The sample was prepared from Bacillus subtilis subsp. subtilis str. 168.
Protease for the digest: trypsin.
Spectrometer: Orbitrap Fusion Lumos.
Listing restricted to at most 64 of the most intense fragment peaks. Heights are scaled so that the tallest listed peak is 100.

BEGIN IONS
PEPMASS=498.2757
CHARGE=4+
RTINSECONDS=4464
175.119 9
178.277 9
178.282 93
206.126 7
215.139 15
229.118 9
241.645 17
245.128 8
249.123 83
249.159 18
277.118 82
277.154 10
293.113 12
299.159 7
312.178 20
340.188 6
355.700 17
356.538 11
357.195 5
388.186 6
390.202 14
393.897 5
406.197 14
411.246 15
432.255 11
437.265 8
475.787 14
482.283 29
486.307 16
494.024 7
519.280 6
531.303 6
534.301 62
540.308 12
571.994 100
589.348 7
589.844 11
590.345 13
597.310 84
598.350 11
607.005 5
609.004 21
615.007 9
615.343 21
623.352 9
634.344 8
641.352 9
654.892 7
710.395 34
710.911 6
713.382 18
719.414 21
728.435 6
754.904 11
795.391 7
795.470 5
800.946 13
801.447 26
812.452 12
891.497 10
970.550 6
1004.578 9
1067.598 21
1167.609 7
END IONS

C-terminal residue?
The residue is arginine (R).

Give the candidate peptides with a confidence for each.
FELYELKPFIIDAVHR, probability 99%

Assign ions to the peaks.
- 175.119: y1
- 312.178: y2
- 411.246: y3
- 206.126: y3^2
- 482.283: y4
- 241.645: y4^2
- 597.310: y5
- 299.159: y5^2
- 710.395: y6
- 355.700: y6^2
- 970.550: y8
- 1067.598: y9
- 534.301: y9^2
- 356.538: y9^3
- 598.350: y10^2
- 654.892: y11^2
- 719.414: y12^2
- 800.946: y13^2
- 571.994: y14^3
- 615.007: y15^3
- 277.118: b2
- 390.202: b3
- 795.391: b6
- 1167.609: b9
- 754.904: b12^2
- 589.348: y10-18^2
- 249.123: a2
- 229.118: internal-ID
- 245.128: internal-PF
- 249.159: internal-LY-28
- 277.154: internal-LY
- 293.113: internal-YE
- 388.186: internal-ELY-18
- 406.197: internal-ELY
- 486.307: internal-LKPF
- 519.280: internal-LYEL
- 801.447: y13^2 isotope